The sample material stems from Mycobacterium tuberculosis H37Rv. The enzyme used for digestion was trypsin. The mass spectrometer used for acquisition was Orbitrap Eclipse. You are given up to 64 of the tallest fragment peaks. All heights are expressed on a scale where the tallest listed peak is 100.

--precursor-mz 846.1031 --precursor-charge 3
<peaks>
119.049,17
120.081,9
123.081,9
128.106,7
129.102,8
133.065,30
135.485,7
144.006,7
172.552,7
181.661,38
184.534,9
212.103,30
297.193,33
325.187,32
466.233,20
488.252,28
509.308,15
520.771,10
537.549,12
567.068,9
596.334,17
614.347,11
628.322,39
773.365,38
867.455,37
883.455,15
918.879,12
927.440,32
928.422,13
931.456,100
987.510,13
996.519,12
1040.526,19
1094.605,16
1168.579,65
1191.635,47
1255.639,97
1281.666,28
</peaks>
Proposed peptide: SPFGVPGMPGLAGLPGGLPDLSQM(ox)PK
ID confidence: fairly high, 90%
Theoretical neutral mass: 2535.2866 Da
Share of listed intensity explained: 68%
Bond coverage: 7 of 25
Protein: Signal recognition particle protein (ffh, P9WGD7)
Position in protein: 477-502
Taxon: Mycobacterium tuberculosis
Order not fixed by the main ion series: S1-V5, P6-M8, P9-G10, A12-G13, P15-L18, P19-K26
Annotation: 120.081 immonium F; 129.102 y1-H2O; 212.103 internal-PGG; 325.187 internal-GLPG; 466.233 y8++; 488.252 b5; 509.308 internal-PGLAGL; 628.322 y12++; 773.365 b8; 867.455 y8-CH4SO; 927.440 b10; 931.456 y8; 1040.526 b11; 1168.579 b13; 1191.635 y12-CH4SO; 1255.639 y12; 1281.666 b14